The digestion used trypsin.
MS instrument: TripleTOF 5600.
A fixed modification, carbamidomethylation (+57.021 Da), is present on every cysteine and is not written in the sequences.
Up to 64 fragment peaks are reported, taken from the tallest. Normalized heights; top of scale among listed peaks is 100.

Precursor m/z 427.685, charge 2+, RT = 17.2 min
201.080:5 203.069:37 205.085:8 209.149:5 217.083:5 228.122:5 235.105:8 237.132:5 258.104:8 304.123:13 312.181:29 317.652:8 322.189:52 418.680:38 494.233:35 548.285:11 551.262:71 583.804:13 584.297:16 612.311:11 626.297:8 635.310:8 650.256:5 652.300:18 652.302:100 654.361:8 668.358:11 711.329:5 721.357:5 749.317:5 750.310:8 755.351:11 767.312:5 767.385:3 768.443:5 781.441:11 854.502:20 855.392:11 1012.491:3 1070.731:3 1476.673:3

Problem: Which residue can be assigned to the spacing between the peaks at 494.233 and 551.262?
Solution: They sit 57.029 apart, and that matches glycine (G) (residue mass 57.021).

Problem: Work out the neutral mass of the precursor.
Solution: 853.355 Da; that is (m/z − 1.00728) times 2.

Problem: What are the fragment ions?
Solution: b2 = 203.069; int. DT = 217.083; y6-H2O^2+ = 317.652; y2 = 322.189; prec-H2O^2+ = 418.680; y4 = 494.233; y5 = 551.262; y6 = 652.302; y7-H2O = 749.317; y7-NH3 = 750.310

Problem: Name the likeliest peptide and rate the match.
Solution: SDTGGDFR [confident]

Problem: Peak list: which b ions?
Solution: b2.